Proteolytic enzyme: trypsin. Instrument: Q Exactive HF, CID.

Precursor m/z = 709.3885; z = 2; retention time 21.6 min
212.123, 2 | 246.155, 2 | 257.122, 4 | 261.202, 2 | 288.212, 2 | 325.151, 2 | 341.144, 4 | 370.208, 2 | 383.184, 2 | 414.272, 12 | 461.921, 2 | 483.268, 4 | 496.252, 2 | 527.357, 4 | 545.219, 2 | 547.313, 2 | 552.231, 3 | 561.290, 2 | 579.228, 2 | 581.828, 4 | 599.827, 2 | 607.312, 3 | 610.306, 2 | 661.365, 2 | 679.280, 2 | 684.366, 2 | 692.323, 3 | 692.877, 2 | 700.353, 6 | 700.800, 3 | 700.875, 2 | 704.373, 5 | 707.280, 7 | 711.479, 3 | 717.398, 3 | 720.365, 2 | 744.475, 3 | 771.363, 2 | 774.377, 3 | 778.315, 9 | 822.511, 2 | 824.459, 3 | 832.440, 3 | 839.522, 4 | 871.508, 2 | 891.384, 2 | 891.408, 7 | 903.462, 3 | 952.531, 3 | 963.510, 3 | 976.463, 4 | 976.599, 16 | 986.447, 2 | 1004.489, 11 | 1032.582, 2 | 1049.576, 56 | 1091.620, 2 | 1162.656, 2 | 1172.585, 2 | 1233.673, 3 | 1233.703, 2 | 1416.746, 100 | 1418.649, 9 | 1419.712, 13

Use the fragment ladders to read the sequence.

The precursor is at m/z 709.3885, its charge is 2+, and its neutral mass is 1416.762 Da.

y series (read from the C-terminus; start 19.018, water plus a proton):
y? 414.272: +395.254 = a gap of unknown composition
y? 527.357: +113.085 = L/I
y? 711.479: +184.122 = perhaps A + L/I (order unknown)
y? 839.522: +128.043 = Q
y? 976.599: +137.077 = H
y? 1091.620: +115.021 = D
Last y -> MH+ (whole peptide): 326.15 = a gap of unknown composition

b-ion ladder, read starting at the N-terminus, from a single proton (1.007):
b? 579.228: +578.221 = a gap of unknown composition
b? 707.280: +128.052 = Q
b? 778.315: +71.035 = A
b? 891.408: +113.093 = L/I
b? 1004.489: +113.081 = L/I
b? 1172.585: +168.096 = perhaps A + P (order unknown)
Delta mass, final b ion to full peptide (MH+ minus water): 227.17 = perhaps K + V (order unknown)

Reading, N- to C-terminus: {326.15}DHQALL{168.096}{227.17} (unresolved stretches are given as masses). Read L as L or I.

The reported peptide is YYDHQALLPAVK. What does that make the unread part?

YY accounts for the 326.15 gap (calc. 326.127).
PA accounts for the 168.096 gap (calc. 168.090).
VK accounts for the 227.17 gap (calc. 227.163).
Whole peptide: calculated 1416.740 Da, measured 1416.762.

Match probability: 90%
Assignments: 414.27 y4+ | 527.36 y5+ | 579.23 b4+ | 700.88 parent-NH3++ | 707.28 b5+ | 711.48 y7+ | 778.32 b6+ | 822.51 y8-NH3+ | 839.52 y8+ | 891.41 b7+ | 976.60 y9+ | 1004.49 b8+ | 1091.62 y10+ | 1172.59 b10+